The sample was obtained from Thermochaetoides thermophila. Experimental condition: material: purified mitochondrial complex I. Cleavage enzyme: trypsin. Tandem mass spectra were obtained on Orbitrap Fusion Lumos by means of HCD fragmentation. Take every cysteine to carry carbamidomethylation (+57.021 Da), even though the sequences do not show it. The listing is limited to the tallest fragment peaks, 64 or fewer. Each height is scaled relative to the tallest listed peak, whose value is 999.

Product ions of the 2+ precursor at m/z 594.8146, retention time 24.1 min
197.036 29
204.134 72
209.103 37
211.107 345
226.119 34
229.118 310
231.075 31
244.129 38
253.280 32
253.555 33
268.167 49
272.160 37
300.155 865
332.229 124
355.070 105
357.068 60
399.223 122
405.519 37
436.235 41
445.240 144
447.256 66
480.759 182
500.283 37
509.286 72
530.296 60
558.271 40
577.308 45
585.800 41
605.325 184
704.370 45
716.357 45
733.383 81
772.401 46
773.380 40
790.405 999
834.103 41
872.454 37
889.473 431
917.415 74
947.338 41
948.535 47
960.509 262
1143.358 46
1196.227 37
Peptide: [Acetyl]-SVAVGQSADKGK
Match confidence: 0.99
Modifications: acetylation on the N-terminus | Theoretical neutral mass: 1187.6146 Da | Precursor error: +0.0 ppm | Matched intensity: 82% | Protein's organism: Chaetomium thermophilum | Order taken from the database: S7-A8, G11-K12
Matched peaks: 204.134 -> y2 | 332.229 -> y3 | 447.256 -> y4 | 605.325 -> y6 | 733.383 -> y7 | 790.405 -> y8 | 889.473 -> y9 | 445.240 -> y9^2 | 960.509 -> y10 | 480.759 -> y10^2 | 530.296 -> y11^2 | 229.118 -> b2 | 300.155 -> b3 | 399.223 -> b4 | 500.283 -> y5-H2O | 716.357 -> y7-NH3 | 772.401 -> y8-H2O | 773.380 -> y8-NH3 | 872.454 -> y9-NH3 | 436.235 -> y9-H2O^2 | 211.107 -> b2-H2O | 272.160 -> a3 | 244.129 -> internal-DK